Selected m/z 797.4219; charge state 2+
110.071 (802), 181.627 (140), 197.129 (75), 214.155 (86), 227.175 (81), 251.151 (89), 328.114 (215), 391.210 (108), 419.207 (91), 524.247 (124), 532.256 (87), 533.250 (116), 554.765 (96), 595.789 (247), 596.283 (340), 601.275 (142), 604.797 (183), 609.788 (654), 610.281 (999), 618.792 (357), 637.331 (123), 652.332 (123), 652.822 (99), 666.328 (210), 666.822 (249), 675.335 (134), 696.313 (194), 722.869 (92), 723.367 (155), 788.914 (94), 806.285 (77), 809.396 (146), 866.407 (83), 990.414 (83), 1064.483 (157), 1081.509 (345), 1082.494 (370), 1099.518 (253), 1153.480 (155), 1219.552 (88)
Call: QLGHNYIGSEHLLL (low, 60%)
Explained peaks: 110.071 = imm. H | 214.155 = a2 | 227.175 = y2-18 | 251.151 = int HL | 419.207 = b4-17 | 532.256 = b5-18 | 533.250 = b5-17 | 609.788 = b11-18^2 | 610.281 = b11-17^2 | 618.792 = b11^2 | 666.328 = b12-18^2 | 666.822 = b12-17^2 | 675.335 = b12^2 | 696.313 = b6-17 | 722.869 = b13-18^2 | 723.367 = b13-17^2 | 788.914 = precursor-17^2 | 809.396 = b7-17 | 866.407 = b8-17 | 1081.509 = b10-18 | 1082.494 = b10-17 | 1099.518 = b10 | 1219.552 = b11-17

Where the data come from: Sample source (organism): Arabidopsis thaliana. Conditions of this sample: genotype: DCS3 overexpression (HA tag); treatment: immunoprecipitation bait DCS3 (HA tag). Digestion: trypsin. Mass spectrometer: Orbitrap Fusion. Fragmentation method: HCD.